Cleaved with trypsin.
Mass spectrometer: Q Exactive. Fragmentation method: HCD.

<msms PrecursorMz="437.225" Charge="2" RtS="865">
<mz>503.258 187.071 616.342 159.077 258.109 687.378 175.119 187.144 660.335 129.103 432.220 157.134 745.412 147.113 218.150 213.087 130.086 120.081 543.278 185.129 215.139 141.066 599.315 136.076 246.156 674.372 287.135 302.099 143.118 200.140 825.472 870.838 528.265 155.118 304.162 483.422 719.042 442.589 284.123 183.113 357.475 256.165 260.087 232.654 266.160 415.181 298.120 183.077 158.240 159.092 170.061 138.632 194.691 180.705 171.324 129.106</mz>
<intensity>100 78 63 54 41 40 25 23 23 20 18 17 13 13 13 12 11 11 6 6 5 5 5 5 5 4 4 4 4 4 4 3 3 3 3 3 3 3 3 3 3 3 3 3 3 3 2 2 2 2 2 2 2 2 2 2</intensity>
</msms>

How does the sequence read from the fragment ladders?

The precursor ion (m/z 437.225, charge 2+) has a neutral mass of 872.435 Da.

y series, C-terminal end first, starting from the mass of water plus a proton (19.018):
y1 175.119: +156.101 = R
y2 304.162: +129.043 = E
y3 432.220: +128.058 = Q
y4 503.258: +71.038 = A
y5 616.342: +113.084 = L/I
y6 687.378: +71.036 = A
MH+ exceeds the last y ion by 186.06, corresponding to tentatively W, or A + D, or E + G, order unknown

Starting from a proton (1.007), the b series reads from the N-terminus:
b? 187.071: +186.064 = tentatively W, or A + D, or E + G, order unknown
b? 258.109: +71.038 = A

What the steps support is [186.064]ALAQER; they leave the rest open. Any L could be I.

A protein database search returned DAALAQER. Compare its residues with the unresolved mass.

DA accounts for the 186.064 gap (calc. 186.064).
The peptide's calculated mass is 872.435 Da.

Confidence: very high, 99%
Ion assignments: 157.134 (int AL-CO) | 159.077 (a2) | 175.119 (y1) | 185.129 (int AL) | 187.071 (b2) | 256.165 (int AAL) | 258.109 (b3) | 287.135 (y2-NH3) | 304.162 (y2) | 432.220 (y3) | 503.258 (y4) | 599.315 (y5-NH3) | 616.342 (y5) | 687.378 (y6)